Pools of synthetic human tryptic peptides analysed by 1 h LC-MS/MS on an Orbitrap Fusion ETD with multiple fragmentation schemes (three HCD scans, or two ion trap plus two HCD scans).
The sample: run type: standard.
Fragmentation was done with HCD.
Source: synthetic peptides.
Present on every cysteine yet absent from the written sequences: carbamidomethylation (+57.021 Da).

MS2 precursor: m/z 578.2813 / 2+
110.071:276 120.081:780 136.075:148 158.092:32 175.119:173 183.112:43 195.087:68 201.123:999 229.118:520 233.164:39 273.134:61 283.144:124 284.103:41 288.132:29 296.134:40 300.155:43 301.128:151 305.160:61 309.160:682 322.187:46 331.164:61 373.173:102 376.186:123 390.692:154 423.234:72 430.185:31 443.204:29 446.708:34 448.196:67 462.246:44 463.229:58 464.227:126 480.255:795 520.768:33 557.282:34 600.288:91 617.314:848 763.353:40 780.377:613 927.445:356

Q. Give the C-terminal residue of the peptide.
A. R (arginine).

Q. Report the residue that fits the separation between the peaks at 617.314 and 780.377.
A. The match is tyrosine (Y): gap 163.063, residue mass 163.063.

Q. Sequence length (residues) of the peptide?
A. It has 9 residues.

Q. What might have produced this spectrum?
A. DLFYHGTFR
Estimated probability: 0.99
Also possible: none close

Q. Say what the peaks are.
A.
201.123 → a2
617.314 → y5
480.255 → y4
120.081 → immonium F
309.160 → y5++
780.377 → y6
229.118 → b2
927.445 → y7
110.071 → immonium H
175.119 → y1
390.692 → y6++
301.128 → YH internal
136.075 → immonium Y
464.227 → y7++
376.186 → b3
600.288 → y5-NH3
423.234 → y3
195.087 → HG internal
448.196 → FYH internal
305.160 → y2-NH3
273.134 → YH-CO internal
463.229 → y4-NH3
322.187 → y2
462.246 → y4-H2O
300.155 → y5-H2O++
763.353 → y6-NH3
296.134 → HGT internal
520.768 → y8++
158.092 → y1-NH3
443.204 → HGTF internal

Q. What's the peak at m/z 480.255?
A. The ion y4 accounts for m/z 480.255: the last 4 residues (GTFR), charge 1+.

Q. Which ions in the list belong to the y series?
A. y1, y2, y3, y4, y5, y6, y7 and y8.

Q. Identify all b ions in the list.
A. b2 and b3.

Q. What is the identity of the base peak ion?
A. m/z 201.123 represents a2, namely the first 2 residues (DL), charge 1+, minus CO.